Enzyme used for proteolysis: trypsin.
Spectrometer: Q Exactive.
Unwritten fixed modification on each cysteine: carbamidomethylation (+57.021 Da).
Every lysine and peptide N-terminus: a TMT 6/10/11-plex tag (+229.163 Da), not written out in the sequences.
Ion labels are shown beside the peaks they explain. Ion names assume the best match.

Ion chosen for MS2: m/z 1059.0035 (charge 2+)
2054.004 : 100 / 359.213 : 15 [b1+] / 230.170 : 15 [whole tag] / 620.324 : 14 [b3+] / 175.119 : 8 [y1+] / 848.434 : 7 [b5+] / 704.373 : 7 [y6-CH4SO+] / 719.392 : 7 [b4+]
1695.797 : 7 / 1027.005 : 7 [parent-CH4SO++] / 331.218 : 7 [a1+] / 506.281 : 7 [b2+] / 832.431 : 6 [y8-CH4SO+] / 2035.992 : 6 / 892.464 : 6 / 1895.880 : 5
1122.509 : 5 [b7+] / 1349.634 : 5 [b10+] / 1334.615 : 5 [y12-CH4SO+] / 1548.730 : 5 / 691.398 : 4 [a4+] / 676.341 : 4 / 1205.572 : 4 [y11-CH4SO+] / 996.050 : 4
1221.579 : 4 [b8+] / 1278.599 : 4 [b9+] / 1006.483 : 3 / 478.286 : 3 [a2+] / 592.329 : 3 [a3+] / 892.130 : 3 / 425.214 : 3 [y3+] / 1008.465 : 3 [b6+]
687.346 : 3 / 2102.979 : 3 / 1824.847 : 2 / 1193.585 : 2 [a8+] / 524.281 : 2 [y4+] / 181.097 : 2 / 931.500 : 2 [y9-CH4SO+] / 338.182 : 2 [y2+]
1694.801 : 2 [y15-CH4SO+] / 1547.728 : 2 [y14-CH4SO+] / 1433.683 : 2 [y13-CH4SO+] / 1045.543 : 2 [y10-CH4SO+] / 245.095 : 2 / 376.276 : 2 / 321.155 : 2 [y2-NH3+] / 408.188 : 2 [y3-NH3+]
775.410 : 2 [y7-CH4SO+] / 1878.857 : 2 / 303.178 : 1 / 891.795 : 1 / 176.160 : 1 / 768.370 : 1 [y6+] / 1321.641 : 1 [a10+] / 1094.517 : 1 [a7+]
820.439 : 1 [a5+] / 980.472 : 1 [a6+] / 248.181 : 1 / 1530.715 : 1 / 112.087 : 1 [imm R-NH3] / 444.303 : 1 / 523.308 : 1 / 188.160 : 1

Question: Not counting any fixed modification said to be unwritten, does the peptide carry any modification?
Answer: Yes (oxidation on M12).

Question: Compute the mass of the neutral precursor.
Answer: Result 2115.992 Da; calc: (m/z − 1.00728) × 2.

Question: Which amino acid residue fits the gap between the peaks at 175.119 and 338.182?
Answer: The residue matching the gap of 163.063 is tyrosine (Y), residue mass 163.063.

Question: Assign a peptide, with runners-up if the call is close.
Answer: EFNVECNVGAPM(ox)VSYR [near certain]